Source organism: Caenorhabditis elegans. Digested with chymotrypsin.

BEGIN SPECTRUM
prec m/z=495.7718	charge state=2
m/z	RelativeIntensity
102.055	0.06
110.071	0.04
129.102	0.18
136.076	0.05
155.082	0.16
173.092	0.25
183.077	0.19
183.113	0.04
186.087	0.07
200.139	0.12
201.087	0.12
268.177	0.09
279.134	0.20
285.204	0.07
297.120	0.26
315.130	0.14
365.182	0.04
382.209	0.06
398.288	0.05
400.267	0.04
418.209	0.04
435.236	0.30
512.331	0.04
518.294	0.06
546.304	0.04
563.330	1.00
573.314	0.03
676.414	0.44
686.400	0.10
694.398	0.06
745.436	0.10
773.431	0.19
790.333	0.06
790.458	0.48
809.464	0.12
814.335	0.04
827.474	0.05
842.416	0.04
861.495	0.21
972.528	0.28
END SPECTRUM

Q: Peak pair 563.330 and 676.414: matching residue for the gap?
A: The distance between the peaks is 113.084, which fits the residue mass of leucine or isoleucine (L/I), 113.084.

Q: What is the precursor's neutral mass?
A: From (m/z − 1.00728) × 2 we get 989.529 Da.

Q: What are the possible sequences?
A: EANIKRPY
Match confidence: very strong, 99%
Competing matches: none in contention

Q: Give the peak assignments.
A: {"y4": 563.330, "y6": 790.458, "y5": 676.414, "y3": 435.236, "b3-H2O": 297.120, "a2": 173.092, "y7": 861.495, "y2": 279.134, "y6-NH3": 773.431, "b2-H2O": 183.077, "b3": 315.130, "b2": 201.087, "b7": 809.464, "int(KR)": 285.204, "int(AN)": 186.087, "b6-H2O": 694.398, "a1": 102.055, "int(IKR)": 398.288, "Imm-Y": 136.076, "y4-NH3": 546.304, "y3-NH3": 418.209, "int(NIKR)": 512.331}

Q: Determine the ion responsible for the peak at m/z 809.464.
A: The signal at m/z 809.464 corresponds to b7, namely the first 7 residues (EANIKRP), charge 1+.

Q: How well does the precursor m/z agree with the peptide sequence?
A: The calculated m/z equals 495.7720; accordingly, the error equals -0.4 ppm.

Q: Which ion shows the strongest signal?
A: For m/z 563.330, the assignment is y4: the last 4 residues (KRPY), charge 1+.